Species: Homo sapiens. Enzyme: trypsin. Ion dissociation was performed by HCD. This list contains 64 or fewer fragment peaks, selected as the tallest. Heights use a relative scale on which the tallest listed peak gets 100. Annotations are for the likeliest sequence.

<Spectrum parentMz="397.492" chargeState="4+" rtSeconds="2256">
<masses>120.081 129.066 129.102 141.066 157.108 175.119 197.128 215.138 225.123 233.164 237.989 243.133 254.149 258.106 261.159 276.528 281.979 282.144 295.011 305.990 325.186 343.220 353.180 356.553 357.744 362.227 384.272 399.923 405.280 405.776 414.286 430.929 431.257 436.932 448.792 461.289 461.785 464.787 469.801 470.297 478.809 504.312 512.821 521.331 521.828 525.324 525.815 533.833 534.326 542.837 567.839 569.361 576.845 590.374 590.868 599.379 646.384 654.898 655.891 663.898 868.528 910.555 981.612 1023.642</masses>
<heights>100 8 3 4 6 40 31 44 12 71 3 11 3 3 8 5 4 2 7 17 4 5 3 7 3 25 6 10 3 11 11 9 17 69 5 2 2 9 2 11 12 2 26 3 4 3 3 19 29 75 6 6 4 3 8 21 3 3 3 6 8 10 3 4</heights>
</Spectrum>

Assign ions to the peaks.
immonium F = 120.081, y9++ = 542.837, a2+ = 233.164, internal-IE-CO = 215.138, y1+ = 175.119, y9-NH3++ = 534.326, y9+++ = 362.227, y10++ = 599.379, y9-H2O++ = 533.833, internal-IE-H2O = 225.123, y7++ = 478.809, y6-NH3++ = 405.776, y6++ = 414.286, y7-NH3++ = 470.297, internal-IE = 243.133, y10+++ = 399.923, internal-GA = 129.066, y10-NH3++ = 590.868, b2+ = 261.159, y1-H2O+ = 157.108, y4-NH3+ = 569.361, y11++ = 663.898, internal-KRV = 384.272, y6+++ = 276.528, y8+++ = 343.220, y10-H2O++ = 590.374, y5++ = 357.744, y11-H2O++ = 654.898, internal-GAE = 258.106, y7-H2O++ = 469.801

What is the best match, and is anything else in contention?
FIELGAEIKRVRR
ID confidence: high, 99%

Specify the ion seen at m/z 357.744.
m/z 357.744 corresponds to y5++, i.e. the last 5 residues (KRVRR), charge 2+.

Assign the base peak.
The peak at m/z 120.081 is immonium F: the immonium ion of phenylalanine.

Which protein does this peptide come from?
RNA polymerase II elongation factor ELL3 (ELL3, Q9HB65), residues 328 to 340.